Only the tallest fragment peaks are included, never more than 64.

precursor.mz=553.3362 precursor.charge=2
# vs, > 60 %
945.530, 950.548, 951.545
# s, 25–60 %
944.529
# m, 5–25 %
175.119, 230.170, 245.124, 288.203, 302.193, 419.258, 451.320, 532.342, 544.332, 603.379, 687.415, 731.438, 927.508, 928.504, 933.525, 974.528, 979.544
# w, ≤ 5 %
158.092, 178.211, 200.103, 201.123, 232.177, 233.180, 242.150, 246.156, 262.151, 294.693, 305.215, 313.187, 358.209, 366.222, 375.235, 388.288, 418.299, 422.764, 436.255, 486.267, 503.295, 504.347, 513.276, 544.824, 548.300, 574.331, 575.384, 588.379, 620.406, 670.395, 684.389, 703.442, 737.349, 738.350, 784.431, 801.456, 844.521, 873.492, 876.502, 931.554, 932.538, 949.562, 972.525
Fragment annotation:
  158.092 y1-NH3
  175.119 y1
  245.124 y2-NH3
  262.151 y2
  305.215 tag ion
  313.187 int. LAQ
  358.209 y3-NH3
  375.235 y3
  419.258 b1
  486.267 y4-NH3
  503.295 y4
  504.347 a2
  532.342 b2
  544.332 p-H2O++
  544.824 p-NH3++
  574.331 y5
  575.384 a3
  603.379 b3
  670.395 y6-NH3
  687.415 y6
  703.442 a4
  731.438 b4
  844.521 b5
  931.554 b6
Assignment: (tmtpro)-NLAQLSR
P(correct): 99%
Modifications: a TMTpro tag on the N-terminus; Formula: C41[13C]7H85N13[15N]2O14; Precursor error: +0.2 ppm; Share of listed intensity explained: 25%; From protein: Eosinophil peroxidase (Epx, P49290); Measured neutral mass: 1104.658 Da; Stretches of unproven order: none

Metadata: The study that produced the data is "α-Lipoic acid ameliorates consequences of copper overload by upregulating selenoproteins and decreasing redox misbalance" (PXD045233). The sample analysed here came from Mus musculus. Protein digestion was performed with trypsin. The spectra were recorded with HCD fragmentation.